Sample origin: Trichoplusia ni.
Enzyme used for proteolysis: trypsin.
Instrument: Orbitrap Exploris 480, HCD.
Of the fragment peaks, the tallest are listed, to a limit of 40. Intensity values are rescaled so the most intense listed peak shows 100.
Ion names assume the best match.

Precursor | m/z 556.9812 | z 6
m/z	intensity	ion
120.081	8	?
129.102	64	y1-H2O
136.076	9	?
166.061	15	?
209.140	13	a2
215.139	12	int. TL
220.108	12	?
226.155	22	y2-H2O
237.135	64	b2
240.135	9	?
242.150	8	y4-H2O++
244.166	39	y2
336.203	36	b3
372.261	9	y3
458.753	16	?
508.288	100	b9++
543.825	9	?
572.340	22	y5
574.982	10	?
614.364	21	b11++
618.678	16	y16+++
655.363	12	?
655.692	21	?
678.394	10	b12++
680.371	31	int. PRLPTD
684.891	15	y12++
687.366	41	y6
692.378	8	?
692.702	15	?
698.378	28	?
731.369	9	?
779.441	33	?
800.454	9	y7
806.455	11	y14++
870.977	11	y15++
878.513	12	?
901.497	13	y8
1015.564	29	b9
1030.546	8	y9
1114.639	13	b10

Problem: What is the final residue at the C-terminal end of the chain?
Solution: Lysine [K].

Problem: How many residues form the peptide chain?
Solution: 29 residues.

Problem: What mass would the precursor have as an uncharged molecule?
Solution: 3335.844 Da, obtained as 6 × (m/z − 1.00728).

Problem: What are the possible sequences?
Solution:
* VHVPRLPTDVLQQLEDKPKLETLDAEKPK (0.99)

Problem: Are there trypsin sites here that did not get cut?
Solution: Count: 2. Location: after R5 and K19.

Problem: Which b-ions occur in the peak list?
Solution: b2, b3, b9, b10, b11 and b12.

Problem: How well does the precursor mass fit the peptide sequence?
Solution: Computed m/z 556.9815, giving -0.5 ppm error.

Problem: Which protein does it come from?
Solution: Kinesin-related protein 4-like (LOC113502691, A0A7E5WHH8), residues 2184 to 2212 (other genes whose proteins hold it: 1).